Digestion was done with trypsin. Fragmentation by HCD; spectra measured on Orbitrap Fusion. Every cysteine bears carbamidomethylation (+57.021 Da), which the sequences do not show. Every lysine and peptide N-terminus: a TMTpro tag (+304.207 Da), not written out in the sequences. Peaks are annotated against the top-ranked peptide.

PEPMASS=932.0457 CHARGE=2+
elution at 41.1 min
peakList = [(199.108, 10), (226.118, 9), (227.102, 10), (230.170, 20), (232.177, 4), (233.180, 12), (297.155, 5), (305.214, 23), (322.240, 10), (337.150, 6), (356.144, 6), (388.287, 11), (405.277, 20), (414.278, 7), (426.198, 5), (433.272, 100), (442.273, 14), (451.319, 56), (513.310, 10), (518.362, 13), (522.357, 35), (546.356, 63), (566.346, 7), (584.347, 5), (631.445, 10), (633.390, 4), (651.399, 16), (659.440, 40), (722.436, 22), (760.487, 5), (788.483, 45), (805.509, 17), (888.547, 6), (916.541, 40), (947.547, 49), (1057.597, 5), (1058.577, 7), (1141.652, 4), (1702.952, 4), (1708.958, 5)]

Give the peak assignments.
451.32 (y1+), 522.36 (y2+), 651.40 (y3+), 722.44 (y4+), 947.55 (y6+), 433.27 (b1+), 546.36 (b2+), 659.44 (b3+), 788.48 (b4+), 916.54 (b5+), 1141.65 (b7+), 633.39 (y3-H2O+), 1057.60 (y7-H2O+), 1058.58 (y7-NH3+), 405.28 (a1+), 518.36 (a2+), 631.45 (a3+), 760.49 (a4+), 888.55 (a5+), 226.12 (internal-QP), 297.16 (internal-PQA), 426.20 (internal-PQAE), 305.21 (cleaved tag)

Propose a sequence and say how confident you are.
* QLLEQPQAEAK (confidence 99%)

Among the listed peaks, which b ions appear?
b1, b2, b3, b4, b5 and b7.

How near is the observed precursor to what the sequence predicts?
The calculated m/z equals 932.0452; accordingly, the error equals +0.5 ppm.

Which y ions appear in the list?
y1, y2, y3, y4 and y6.